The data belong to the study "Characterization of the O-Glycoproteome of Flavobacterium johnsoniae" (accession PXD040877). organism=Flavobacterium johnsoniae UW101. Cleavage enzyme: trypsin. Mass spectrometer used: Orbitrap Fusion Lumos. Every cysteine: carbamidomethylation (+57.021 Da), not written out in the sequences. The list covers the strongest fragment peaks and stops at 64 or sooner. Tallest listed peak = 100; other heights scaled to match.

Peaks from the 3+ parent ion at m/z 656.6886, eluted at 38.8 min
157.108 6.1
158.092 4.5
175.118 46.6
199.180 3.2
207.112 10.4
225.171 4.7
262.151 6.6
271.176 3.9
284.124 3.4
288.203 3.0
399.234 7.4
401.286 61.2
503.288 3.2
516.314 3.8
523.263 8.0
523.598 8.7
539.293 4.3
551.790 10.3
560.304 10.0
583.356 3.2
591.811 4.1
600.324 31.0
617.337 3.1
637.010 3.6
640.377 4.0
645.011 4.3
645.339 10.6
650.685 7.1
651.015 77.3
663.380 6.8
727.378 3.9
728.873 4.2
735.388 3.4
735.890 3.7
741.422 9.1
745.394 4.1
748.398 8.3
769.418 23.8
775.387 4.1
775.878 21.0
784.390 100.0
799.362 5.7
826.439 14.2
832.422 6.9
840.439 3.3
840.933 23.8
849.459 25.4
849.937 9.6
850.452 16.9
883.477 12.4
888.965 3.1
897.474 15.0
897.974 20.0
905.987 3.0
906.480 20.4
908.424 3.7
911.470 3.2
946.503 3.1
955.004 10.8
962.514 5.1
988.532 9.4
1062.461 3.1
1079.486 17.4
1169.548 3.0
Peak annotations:
- 175.118: y1
- 288.203: y2
- 401.286: y3
- 516.314: y4
- 663.380: y5
- 849.459: y6
- 503.288: y7(2+)
- 600.324: y9(2+)
- 728.873: y12(2+)
- 849.937: y14(2+)
- 906.480: y15(2+)
- 399.234: b3
- 583.356: b5
- 640.377: b6
- 769.418: b7
- 826.439: b8
- 560.304: b10(2+)
- 784.390: b13(2+)
- 840.933: b14(2+)
- 897.474: b15(2+)
- 157.108: y1-H2O
- 158.092: y1-NH3
- 271.176: y2-NH3
- 988.532: y7-NH3
- 591.811: y9-NH3(2+)
- 897.974: y15-NH3(2+)
- 551.790: b10-NH3(2+)
- 775.387: b13-H2O(2+)
- 775.878: b13-NH3(2+)
- 888.965: b15-NH3(2+)
- 741.422: a7
- 650.685: parent-H2O(3+)
- 651.015: parent-NH3(3+)
Assignment: RLELAGEGHRWFDLIR
How sure: 0.99
Mods: none | Calculated mass: 1967.0490 Da | Mass error: -2.5 ppm | Intensity explained: 76% | Bond coverage: 15 of 15 | Protein: RagB/SusD domain protein (Fjoh_1561, A5FJL9) | Protein positions: 457-472 | Species: Flavobacterium johnsoniae | Precursor neutral mass: 1967.044 Da | Order not shown by the fragments: none